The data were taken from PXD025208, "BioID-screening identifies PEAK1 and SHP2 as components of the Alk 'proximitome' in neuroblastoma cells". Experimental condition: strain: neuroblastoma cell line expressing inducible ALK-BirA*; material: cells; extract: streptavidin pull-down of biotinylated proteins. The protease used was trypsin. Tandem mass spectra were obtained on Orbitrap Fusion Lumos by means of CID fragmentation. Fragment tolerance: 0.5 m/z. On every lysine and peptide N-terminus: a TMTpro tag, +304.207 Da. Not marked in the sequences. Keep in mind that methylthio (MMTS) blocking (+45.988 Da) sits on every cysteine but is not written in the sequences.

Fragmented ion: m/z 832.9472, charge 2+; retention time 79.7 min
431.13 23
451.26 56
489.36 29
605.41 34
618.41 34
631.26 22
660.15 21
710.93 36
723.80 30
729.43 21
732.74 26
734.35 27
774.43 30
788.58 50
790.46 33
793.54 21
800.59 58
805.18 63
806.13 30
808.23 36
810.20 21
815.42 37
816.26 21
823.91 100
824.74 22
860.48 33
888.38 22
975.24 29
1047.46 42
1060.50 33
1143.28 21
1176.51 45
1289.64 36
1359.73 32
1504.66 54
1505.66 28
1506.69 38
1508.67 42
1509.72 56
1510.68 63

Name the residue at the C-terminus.
Arginine, written R.

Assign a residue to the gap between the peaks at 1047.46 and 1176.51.
Peak-to-peak difference 129.05; matches glutamate (E), residue mass 129.04.

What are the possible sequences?
ALELEAEVAEMR
Match probability: 0.99

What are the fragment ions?
| m/z | ion |
|---|---|
| 605.41 | y5 |
| 734.35 | y6 |
| 805.18 | y7 |
| 1047.46 | y9 |
| 1176.51 | y10 |
| 1289.64 | y11 |
| 489.36 | b2 |
| 618.41 | b3 |
| 860.48 | b5 |
| 1060.50 | b7 |
| 1359.73 | b10 |
| 823.91 | parent-H2O(2+) |
| 806.13 | y7 isotope |

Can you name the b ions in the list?
b2, b3, b5, b7 and b10.

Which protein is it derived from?
Cerebellar degeneration-related protein 2 (CDR2, Q01850), residues 247 to 258.